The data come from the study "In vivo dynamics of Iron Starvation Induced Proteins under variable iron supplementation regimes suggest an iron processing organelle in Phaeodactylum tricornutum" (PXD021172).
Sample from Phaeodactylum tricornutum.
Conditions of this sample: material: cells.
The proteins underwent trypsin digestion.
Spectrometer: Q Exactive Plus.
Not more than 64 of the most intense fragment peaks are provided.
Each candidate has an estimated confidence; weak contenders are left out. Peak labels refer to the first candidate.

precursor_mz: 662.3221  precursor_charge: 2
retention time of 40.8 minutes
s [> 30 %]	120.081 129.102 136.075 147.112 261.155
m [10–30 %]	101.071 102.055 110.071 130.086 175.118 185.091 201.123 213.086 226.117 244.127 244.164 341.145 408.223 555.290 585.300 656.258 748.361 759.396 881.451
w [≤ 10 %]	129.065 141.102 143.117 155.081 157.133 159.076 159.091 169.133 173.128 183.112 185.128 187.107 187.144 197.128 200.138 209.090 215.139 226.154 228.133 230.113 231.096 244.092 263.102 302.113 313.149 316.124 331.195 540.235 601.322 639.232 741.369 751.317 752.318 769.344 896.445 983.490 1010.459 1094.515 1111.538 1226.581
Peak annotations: 147.11 y(1) +K, 261.16 y(2) +N, 408.22 y(3) +F, 555.29 y(4) +F, 983.49 y(8), 1226.58 y(10) +DQ, 213.09 b(2) +PD, 341.15 b(3) +Q, 656.26 b(6) +SNN, 769.34 b(7) +I, 129.10 y(1)-H2O, 130.09 y(1)-NH3, 244.13 y(2)-NH3, 1094.52 y(9)-NH3, 639.23 b(6)-NH3, 752.32 b(7)-NH3, 185.09 a(2), 313.15 a(3), 200.14 NI-CO internal, 228.13 NI internal, 244.09 DQ internal, 316.12 SNN internal, 101.07 imm. Q, 120.08 imm. F
Proposed peptides:
1) PDQSNNIFFNK (prob. 99%)
Mods: none
Calculated mass: 1322.6255 Da
Intensity explained: 55%
Bonds covered: 8 of 10
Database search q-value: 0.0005
Protein's organism: Phaeodactylum tricornutum
Neutral mass: 1322.630 Da
Specificity: one end was not made by the enzyme
Order not fixed by the main ion series: S4-N6